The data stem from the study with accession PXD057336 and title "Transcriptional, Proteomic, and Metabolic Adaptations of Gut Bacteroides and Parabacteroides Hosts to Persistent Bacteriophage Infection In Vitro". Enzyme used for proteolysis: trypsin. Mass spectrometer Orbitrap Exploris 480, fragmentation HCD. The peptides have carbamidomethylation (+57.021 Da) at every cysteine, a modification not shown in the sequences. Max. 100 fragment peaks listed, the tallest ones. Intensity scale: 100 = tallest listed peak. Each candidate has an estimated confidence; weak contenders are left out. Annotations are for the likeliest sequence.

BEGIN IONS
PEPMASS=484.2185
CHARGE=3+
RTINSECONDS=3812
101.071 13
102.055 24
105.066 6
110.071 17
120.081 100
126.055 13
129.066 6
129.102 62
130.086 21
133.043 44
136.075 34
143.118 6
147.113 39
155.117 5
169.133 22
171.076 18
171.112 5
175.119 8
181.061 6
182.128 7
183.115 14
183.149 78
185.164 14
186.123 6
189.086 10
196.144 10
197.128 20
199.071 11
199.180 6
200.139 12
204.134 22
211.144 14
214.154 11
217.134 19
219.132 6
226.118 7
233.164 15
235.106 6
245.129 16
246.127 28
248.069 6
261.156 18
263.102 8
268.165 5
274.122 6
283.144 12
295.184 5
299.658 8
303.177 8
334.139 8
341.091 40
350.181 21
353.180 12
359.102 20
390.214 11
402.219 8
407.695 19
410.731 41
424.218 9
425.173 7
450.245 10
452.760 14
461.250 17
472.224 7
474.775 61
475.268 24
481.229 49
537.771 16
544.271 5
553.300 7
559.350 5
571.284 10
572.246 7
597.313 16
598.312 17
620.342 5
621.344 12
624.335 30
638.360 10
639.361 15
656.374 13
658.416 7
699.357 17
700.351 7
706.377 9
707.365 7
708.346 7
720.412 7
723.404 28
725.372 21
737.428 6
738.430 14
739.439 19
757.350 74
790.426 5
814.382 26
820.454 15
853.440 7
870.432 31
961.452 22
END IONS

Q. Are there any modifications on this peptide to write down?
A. The answer is no.

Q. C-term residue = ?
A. K (lysine).

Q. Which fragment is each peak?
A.
m/z 147.11: y1 +K
m/z 204.13: y2 +G
m/z 390.21: y3 +W
m/z 461.25: y4 +A
m/z 598.31: y5 +H
m/z 299.66: y5^2
m/z 699.36: y6 +T
m/z 350.18: y6^2
m/z 814.38: y7 +D
m/z 407.70: y7^2
m/z 961.45: y8 +F
m/z 481.23: y8^2
m/z 537.77: y9^2 +L
m/z 129.10: y1-H2O
m/z 130.09: y1-NH3
m/z 186.12: y2-H2O
m/z 472.22: y8-H2O^2
m/z 199.07: b2-H2O
m/z 359.10: b3-H2O
m/z 102.06: a1
m/z 189.09: a2
m/z 110.07: H immonium
m/z 120.08: F immonium
m/z 133.04: C(cam) immonium

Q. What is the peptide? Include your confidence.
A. {"ESCLFDTHAWGK": "99%"}

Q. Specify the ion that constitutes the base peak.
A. m/z 120.081 represents F immonium, namely the immonium ion of phenylalanine.

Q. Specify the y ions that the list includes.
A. y1, y2, y3, y4, y5, y6, y7, y8 and y9.